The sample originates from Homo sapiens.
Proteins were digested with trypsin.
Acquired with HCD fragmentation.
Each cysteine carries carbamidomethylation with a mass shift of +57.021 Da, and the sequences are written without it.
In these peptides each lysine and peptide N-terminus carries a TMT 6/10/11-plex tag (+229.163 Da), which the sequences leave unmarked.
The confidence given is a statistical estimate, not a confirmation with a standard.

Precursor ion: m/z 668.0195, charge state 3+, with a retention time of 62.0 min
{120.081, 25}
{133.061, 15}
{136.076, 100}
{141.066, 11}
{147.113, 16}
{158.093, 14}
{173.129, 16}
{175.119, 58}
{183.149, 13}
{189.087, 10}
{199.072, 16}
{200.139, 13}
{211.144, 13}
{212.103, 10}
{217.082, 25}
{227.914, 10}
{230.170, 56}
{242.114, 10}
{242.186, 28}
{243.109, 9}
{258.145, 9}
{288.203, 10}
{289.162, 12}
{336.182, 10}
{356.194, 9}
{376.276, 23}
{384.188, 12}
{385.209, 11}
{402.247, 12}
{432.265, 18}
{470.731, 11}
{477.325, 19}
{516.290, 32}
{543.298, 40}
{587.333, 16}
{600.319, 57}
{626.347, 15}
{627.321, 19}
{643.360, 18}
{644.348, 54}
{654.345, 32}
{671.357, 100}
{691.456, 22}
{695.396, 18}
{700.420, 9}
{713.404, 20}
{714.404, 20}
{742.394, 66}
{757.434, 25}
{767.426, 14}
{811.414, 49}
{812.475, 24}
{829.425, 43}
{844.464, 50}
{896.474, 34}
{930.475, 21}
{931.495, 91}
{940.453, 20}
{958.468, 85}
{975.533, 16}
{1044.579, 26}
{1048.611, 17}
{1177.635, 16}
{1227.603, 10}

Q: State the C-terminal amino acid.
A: R = arginine.

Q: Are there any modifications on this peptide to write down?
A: No modification to report.

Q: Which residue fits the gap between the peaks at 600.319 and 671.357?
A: Taking the difference yields 71.038, in agreement with alanine (A), residue mass 71.037.

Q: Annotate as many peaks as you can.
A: 175.119 = y1 +R; 289.162 = y2 +N; 402.247 = y3 +L; 516.290 = y4 +N; 644.348 = y5 +Q; 757.434 = y6 +I; 844.464 = y7 +S; 931.495 = y8 +S; 1044.579 = y9 +L; 543.298 = b3 +PTD; 600.319 = b4 +G; 671.357 = b5 +A; 742.394 = b6 +A; 829.425 = b7 +S; 958.468 = b8 +E; 158.093 = y1-NH3; 627.321 = y5-NH3; 811.414 = b7-H2O; 940.453 = b8-H2O; 1227.603 = b11-H2O; 643.360 = a5; 714.404 = a6; 930.475 = a8; 189.087 = int(TD-CO); 199.072 = int(TD-H2O); 217.082 = int(TD); 243.109 = int(QN); 356.194 = int(IQN); 230.170 = whole tag

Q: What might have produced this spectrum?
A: PTDGAASELSSIQNLNR
Reliability: confident, 99%

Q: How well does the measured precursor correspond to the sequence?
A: By calculation the m/z is 668.0183, which means an error of +1.8 ppm.

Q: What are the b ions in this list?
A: b3, b4, b5, b6, b7 and b8.

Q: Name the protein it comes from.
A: Midasin (MDN1, Q9NU22), residues 4004 to 4020.